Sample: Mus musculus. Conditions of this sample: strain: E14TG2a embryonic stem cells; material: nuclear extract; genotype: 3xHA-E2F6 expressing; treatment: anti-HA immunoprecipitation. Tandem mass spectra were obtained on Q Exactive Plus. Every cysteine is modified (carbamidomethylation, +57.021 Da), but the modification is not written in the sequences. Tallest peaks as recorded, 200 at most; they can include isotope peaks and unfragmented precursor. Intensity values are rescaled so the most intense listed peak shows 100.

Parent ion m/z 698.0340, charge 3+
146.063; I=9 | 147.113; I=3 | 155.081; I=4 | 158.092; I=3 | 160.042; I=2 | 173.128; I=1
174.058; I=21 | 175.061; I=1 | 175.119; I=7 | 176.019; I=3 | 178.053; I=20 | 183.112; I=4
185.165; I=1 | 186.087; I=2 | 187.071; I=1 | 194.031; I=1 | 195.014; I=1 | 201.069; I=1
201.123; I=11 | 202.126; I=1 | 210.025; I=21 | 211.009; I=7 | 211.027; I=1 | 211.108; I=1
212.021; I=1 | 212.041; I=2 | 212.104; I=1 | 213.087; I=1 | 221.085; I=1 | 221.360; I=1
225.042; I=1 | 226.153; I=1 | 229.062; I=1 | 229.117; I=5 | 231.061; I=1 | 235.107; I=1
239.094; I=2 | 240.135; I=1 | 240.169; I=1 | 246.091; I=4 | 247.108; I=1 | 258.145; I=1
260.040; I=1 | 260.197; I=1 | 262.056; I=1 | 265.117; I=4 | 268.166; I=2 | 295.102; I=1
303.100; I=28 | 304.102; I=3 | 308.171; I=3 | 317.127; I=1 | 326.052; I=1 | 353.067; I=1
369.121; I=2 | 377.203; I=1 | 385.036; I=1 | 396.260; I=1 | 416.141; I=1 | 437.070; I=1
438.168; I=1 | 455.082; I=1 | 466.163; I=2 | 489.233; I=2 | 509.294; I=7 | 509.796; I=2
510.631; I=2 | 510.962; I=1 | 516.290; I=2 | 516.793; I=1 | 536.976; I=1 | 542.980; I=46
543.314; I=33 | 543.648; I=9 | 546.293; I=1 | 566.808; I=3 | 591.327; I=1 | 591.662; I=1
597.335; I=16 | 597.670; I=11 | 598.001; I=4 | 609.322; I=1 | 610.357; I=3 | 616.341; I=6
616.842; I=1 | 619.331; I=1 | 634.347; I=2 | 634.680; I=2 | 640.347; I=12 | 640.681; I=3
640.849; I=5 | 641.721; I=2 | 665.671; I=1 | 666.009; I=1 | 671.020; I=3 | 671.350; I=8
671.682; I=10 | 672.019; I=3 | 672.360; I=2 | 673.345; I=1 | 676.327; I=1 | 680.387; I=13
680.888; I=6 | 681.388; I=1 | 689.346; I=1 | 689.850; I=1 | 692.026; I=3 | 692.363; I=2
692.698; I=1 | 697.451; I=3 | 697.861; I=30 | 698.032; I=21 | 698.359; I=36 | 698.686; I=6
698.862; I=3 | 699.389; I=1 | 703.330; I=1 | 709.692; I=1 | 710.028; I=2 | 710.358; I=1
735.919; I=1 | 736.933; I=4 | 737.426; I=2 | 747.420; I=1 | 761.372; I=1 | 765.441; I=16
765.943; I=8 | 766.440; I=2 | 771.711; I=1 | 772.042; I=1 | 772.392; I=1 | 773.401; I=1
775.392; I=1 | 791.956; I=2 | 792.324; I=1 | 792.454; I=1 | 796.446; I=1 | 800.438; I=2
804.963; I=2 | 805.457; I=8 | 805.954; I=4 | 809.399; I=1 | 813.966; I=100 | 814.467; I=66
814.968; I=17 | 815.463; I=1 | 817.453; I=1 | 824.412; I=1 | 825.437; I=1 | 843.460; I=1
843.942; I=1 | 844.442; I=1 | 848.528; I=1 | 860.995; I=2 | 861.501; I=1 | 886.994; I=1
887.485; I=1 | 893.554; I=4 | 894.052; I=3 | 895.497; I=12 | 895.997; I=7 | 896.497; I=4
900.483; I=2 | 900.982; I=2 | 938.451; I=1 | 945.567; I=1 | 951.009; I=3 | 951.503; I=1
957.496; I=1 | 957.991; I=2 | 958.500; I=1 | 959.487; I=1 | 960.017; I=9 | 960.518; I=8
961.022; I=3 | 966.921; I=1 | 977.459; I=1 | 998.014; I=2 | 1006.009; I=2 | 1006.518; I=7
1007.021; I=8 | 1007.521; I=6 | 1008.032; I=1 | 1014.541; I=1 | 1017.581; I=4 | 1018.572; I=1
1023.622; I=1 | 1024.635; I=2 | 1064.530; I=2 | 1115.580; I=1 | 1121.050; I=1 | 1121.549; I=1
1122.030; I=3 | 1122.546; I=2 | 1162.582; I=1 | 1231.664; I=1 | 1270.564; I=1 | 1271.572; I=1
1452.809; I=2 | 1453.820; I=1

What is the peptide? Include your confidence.
  [Acetyl]-MEYPGIKVDTVTSGIQRR (very high, 99%)

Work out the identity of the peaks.
146.063 = a1, 155.081 = internal PG, 158.092 = y1-NH3, 173.128 = internal TV-CO, 174.058 = b1, 175.061 = b1 isotope, 175.119 = y1, 183.112 = internal TV-H2O, 201.123 = internal TV, 202.126 = internal TV isotope, 240.135 = internal SGI-H2O, 258.145 = internal SGI, 268.166 = internal PGI, 303.100 = b2, 304.102 = b2 isotope, 396.260 = internal PGIK, 438.168 = a3, 466.163 = b3, 509.294 = y9^2+, 509.796 = y9^2+ isotope, 542.980 = y15^3+, 543.314 = y15^3+ isotope, 543.648 = y15^3+ 2nd isotope, 566.808 = y10^2+, 597.335 = y16^3+, 597.670 = y16^3+ isotope, 598.001 = y16^3+ 2nd isotope, 610.357 = internal PGIKVD, 616.341 = y11^2+, 616.842 = y11^2+ isotope, 640.347 = y17^3+, 640.681 = y17^3+ isotope, 680.387 = y12^2+, 680.888 = y12^2+ isotope, 681.388 = y12^2+ 2nd isotope, 692.026 = parent-H2O^3+, 692.363 = parent-H2O^3+ isotope, 692.698 = parent-H2O^3+ 2nd isotope, 698.032 = parent^3+, 698.359 = parent^3+ isotope, 698.686 = parent^3+ 2nd isotope, 736.933 = y13^2+, 737.426 = y13^2+ isotope, 765.441 = y14^2+, 765.943 = y14^2+ isotope, 766.440 = y14^2+ 2nd isotope, 800.438 = y7-NH3, 804.963 = y15-H2O^2+, 805.457 = y15-NH3^2+, 805.954 = y15-NH3^2+ isotope, 813.966 = y15^2+, 814.467 = y15^2+ isotope, 814.968 = y15^2+ 2nd isotope, 815.463 = y15^2+ 3rd isotope, 895.497 = y16^2+, 895.997 = y16^2+ isotope, 896.497 = y16^2+ 2nd isotope, 959.487 = b17^2+, 960.017 = y17^2+, 960.518 = y17^2+ isotope, 961.022 = y17^2+ 2nd isotope, 1017.581 = y9, 1018.572 = y9 isotope, 1115.580 = y10-NH3, 1231.664 = y11